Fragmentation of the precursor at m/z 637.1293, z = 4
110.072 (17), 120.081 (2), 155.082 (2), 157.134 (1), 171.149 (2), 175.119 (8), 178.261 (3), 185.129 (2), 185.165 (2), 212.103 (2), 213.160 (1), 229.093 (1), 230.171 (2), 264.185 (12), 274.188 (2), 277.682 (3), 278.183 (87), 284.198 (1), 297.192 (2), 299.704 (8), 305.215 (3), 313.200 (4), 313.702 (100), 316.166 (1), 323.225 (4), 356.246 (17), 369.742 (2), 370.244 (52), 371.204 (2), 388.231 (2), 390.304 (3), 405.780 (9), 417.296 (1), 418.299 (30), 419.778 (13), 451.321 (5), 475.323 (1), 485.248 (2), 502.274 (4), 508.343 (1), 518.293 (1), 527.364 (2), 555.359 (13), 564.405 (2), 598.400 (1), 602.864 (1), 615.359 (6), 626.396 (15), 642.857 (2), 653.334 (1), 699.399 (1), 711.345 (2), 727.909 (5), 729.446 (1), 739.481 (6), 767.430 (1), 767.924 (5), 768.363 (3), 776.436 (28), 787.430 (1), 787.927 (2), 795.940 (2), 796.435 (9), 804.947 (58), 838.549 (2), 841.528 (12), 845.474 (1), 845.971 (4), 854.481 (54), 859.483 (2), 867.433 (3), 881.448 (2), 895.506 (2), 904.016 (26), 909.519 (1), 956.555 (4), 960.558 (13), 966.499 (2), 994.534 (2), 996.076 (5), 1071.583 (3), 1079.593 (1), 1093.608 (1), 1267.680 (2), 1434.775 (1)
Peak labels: 313.702 b3²⁺, 278.183 b2²⁺, 804.947 y15²⁺, 854.481 y16²⁺, 370.244 b4²⁺, 418.299 b1, 776.436 y14²⁺, 904.016 y17²⁺, 110.072 Imm-H, 626.396 b3, 555.359 b2, 419.778 b5²⁺, 960.558 y18²⁺, 841.528 y7, 796.435 y15-NH3²⁺, 175.119 y1, 739.481 b4, 615.359 y5, 767.924 y14-NH3²⁺, 996.076 y19²⁺, 727.909 y13²⁺, 956.555 y8, 845.971 y16-NH3²⁺, 502.274 y4, 1071.583 y9, 390.304 a1, 305.215 tag ion, 895.506 y17-NH3²⁺, 795.940 y15-H2O²⁺, 838.549 b5, 1267.680 y11-NH3, 527.364 a2, 642.857 y11²⁺, 185.129 internal-AL, 185.165 internal-LV-CO, 388.231 y3, 212.103 internal-GPG, 371.204 y3-NH3, 274.188 y2, 485.248 y4-NH3, 155.082 internal-GP, 699.399 y12²⁺, 767.430 y14-H2O²⁺, 157.134 internal-AL-CO, 598.400 a3, 845.474 y16-H2O²⁺, 213.160 internal-LV, 729.446 b12-NH3²⁺, 284.198 internal-ALV, 229.093 internal-NN
Peptide call: (tmtpro)-LHALVVGPGLGRDDLLLNNVR [0.99]
Monoisotopic mass: 2544.4825 Da; Intensity explained: 85%; Bonds covered: 18 of 20; Source protein: ATP-dependent (S)-NAD(P)H-hydrate dehydratase (Naxd, Q9CZ42); Precursor neutral mass: 2544.488 Da; Order not fixed by the main ion series: G11-R12

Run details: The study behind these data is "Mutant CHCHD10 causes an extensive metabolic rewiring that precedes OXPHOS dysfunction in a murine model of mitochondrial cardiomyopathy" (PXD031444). The sample originates from Mus musculus. Sample details: material: heart. Protein digestion was performed with trypsin. The instrument was Orbitrap Fusion Lumos, and the fragmentation method was HCD.